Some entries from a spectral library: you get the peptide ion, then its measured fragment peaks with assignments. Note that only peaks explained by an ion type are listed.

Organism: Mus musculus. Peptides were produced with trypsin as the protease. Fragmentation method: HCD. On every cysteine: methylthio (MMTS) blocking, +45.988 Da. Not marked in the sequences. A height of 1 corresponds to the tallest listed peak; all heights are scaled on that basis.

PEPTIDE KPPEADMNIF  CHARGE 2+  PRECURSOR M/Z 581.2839
1. <mz>84.045</mz><i>0.06</i> (immonium E-H2O)
2. <mz>84.081</mz><i>0.07</i> (immonium K-NH3)
3. <mz>86.097</mz><i>1.00</i> (immonium L/I)
4. <mz>87.056</mz><i>0.09</i> (immonium N)
5. <mz>88.040</mz><i>0.02</i> (immonium D)
6. <mz>102.055</mz><i>0.05</i> (immonium E)
7. <mz>104.053</mz><i>0.10</i> (immonium M)
8. <mz>120.081</mz><i>0.46</i> (immonium F)
9. <mz>166.086</mz><i>0.29</i> (y1)
10. <mz>226.155</mz><i>0.05</i> (b2)
11. <mz>246.091</mz><i>0.02</i> (int MN)
12. <mz>279.170</mz><i>0.02</i> (y2)
13. <mz>510.220</mz><i>0.05</i> (int PPEAD)
14. <mz>620.303</mz><i>0.02</i> (b6-H2O)
15. <mz>638.315</mz><i>0.12</i> (b6)
16. <mz>641.262</mz><i>0.02</i> (int PPEADM)
17. <mz>769.354</mz><i>0.16</i> (b7)
18. <mz>866.370</mz><i>0.07</i> (b8-NH3)
19. <mz>883.398</mz><i>0.60</i> (b8)
20. <mz>968.488</mz><i>0.02</i> (a9)
21. <mz>996.485</mz><i>0.10</i> (b9)
Match confidence: 98%

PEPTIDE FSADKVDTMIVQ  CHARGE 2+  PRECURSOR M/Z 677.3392
1. <mz>101.071</mz><i>0.05</i> (immonium Q)
2. <mz>104.053</mz><i>0.07</i> (immonium M)
3. <mz>120.081</mz><i>0.12</i> (immonium F)
4. <mz>130.050</mz><i>0.41</i> (y1-NH3)
5. <mz>147.076</mz><i>1.00</i> (y1)
6. <mz>185.165</mz><i>0.03</i> (int IV-CO)
7. <mz>207.113</mz><i>0.05</i> (a2)
8. <mz>213.159</mz><i>0.01</i> (int IV)
9. <mz>217.082</mz><i>0.01</i> (int DT)
10. <mz>217.096</mz><i>0.01</i> (b2-H2O)
11. <mz>228.134</mz><i>0.03</i> (y2-H2O)
12. <mz>229.118</mz><i>0.07</i> (y2-NH3)
13. <mz>233.096</mz><i>0.01</i> (int TM)
14. <mz>235.107</mz><i>0.04</i> (b2)
15. <mz>244.128</mz><i>0.01</i> (int DK)
16. <mz>246.145</mz><i>0.62</i> (y2)
17. <mz>288.133</mz><i>0.01</i> (b3-H2O)
18. <mz>330.111</mz><i>0.03</i> (int DTM-H2O)
19. <mz>348.121</mz><i>0.03</i> (int DTM)
20. <mz>359.229</mz><i>0.02</i> (y3)
21. <mz>421.172</mz><i>0.03</i> (b4)
22. <mz>447.190</mz><i>0.02</i> (int VDTM)
23. <mz>461.205</mz><i>0.03</i> (int DTMI)
24. <mz>489.224</mz><i>0.01</i> (b9-H2O++)
25. <mz>498.229</mz><i>0.02</i> (b9++)
26. <mz>549.265</mz><i>0.04</i> (b5)
27. <mz>630.323</mz><i>0.03</i> (b6-H2O)
28. <mz>648.336</mz><i>0.14</i> (b6)
29. <mz>763.361</mz><i>0.07</i> (b7)
30. <mz>846.398</mz><i>0.01</i> (b8-H2O)
31. <mz>864.410</mz><i>0.10</i> (b8)
32. <mz>977.434</mz><i>0.08</i> (b9-H2O)
33. <mz>995.449</mz><i>0.44</i> (b9)
34. <mz>1080.538</mz><i>0.03</i> (a10)
35. <mz>1090.523</mz><i>0.08</i> (b10-H2O)
36. <mz>1108.533</mz><i>0.26</i> (b10)
37. <mz>1189.592</mz><i>0.01</i> (b11-H2O)
38. <mz>1207.604</mz><i>0.07</i> (b11)
Match confidence: 99%